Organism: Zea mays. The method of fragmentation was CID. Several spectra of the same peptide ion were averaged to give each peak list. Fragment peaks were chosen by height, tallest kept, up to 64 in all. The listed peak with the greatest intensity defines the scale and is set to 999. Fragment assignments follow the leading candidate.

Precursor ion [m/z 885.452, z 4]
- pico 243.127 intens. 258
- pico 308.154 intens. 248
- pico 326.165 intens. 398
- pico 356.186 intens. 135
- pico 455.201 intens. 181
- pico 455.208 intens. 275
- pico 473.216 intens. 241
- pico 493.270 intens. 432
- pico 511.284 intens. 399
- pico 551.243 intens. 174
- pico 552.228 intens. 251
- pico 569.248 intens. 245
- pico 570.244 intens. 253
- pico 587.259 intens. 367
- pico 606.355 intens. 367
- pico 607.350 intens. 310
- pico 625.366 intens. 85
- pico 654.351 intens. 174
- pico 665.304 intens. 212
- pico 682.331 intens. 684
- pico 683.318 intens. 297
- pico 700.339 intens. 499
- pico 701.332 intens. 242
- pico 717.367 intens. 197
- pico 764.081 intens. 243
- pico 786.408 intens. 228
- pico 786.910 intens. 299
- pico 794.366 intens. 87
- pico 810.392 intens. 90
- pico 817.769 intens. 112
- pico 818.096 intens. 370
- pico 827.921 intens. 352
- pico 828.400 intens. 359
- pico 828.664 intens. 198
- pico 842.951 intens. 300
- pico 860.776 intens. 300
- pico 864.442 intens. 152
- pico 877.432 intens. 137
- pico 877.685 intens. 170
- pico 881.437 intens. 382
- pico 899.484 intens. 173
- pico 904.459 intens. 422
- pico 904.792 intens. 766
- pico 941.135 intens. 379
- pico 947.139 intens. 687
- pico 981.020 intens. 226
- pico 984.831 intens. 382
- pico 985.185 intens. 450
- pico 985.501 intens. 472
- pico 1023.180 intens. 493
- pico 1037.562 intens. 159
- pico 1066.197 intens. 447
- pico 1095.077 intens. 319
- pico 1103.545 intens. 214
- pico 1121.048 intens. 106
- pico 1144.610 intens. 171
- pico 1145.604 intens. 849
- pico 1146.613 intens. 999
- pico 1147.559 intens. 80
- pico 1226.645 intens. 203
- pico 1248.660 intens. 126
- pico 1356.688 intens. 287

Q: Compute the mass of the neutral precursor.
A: The calculation (m/z − 1.00728) × 4 returns 3537.779 Da.

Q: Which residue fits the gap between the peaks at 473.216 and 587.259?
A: Delta = 114.043; match: asparagine (N) (residue mass 114.043).

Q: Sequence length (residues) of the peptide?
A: The peptide is 30 residues long.

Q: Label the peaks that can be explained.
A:
m/z 1248.66: y12
m/z 786.41: y14^2+ +HW
m/z 842.95: y15^2+ +I
m/z 899.48: y16^2+ +L
m/z 981.02: y17^2+ +Y
m/z 654.35: y17^3+
m/z 1037.56: y18^2+ +L
m/z 1095.08: y19^2+ +D
m/z 1144.61: y20^2+ +V
m/z 817.77: y21^3+ +Y
m/z 860.78: y22^3+ +E
m/z 904.46: y23^3+ +M
m/z 947.14: y24^3+ +Q
m/z 984.83: y25^3+ +L
m/z 1103.55: y28^3+ +LEN
m/z 827.92: y28^4+
m/z 473.22: b4
m/z 587.26: b5 +N
m/z 700.34: b6 +L
m/z 828.40: b7 +Q
m/z 326.17: b3-H2O
m/z 455.21: b4-H2O
m/z 569.25: b5-H2O
m/z 682.33: b6-H2O
m/z 683.32: b6-NH3
m/z 810.39: b7-H2O
m/z 243.13: internal LE
m/z 356.19: internal NLQ
m/z 701.33: b6 isotope
m/z 786.91: y14^2+ isotope
m/z 904.79: y23^3+ isotope

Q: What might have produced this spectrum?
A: ETLENLQMEYVDLYLIHWPVC(cam)LRPAGGPPK (near certain, 99%)